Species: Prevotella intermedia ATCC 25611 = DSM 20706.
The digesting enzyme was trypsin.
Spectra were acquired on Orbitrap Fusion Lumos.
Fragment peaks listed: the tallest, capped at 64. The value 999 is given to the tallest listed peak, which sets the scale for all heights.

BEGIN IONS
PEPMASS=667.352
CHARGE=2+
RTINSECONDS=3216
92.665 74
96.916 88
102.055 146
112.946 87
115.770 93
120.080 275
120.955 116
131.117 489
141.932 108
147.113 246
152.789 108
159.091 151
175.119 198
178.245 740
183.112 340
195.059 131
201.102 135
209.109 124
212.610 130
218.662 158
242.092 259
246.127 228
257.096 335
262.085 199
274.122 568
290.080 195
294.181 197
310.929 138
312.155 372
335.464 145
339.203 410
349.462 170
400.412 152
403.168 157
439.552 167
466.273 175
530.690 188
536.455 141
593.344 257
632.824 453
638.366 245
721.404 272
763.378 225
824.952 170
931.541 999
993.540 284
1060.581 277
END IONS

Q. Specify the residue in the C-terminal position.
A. Lysine (K).

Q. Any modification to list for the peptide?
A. Yes, the peptide is modified: carbamidomethylation on C2.

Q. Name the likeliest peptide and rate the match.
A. LC[Carbamidomethyl]EPLQWLFK
Match probability: 99%

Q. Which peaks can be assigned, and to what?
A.
102.055 → Imm-E
120.080 → Imm-F
147.113 → y1
159.091 → Imm-W
246.127 → a2
274.122 → b2
294.181 → y2
339.203 → internal PLQ
403.168 → b3
466.273 → y7++
593.344 → y4
638.366 → internal PLQWL
721.404 → y5
931.541 → y7
1060.581 → y8

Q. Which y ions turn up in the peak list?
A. y1, y2, y4, y5, y7 and y8.

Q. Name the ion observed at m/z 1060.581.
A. The peak at m/z 1060.581 comes from y8, that is, the last 8 residues (EPLQWLFK), charge 1+.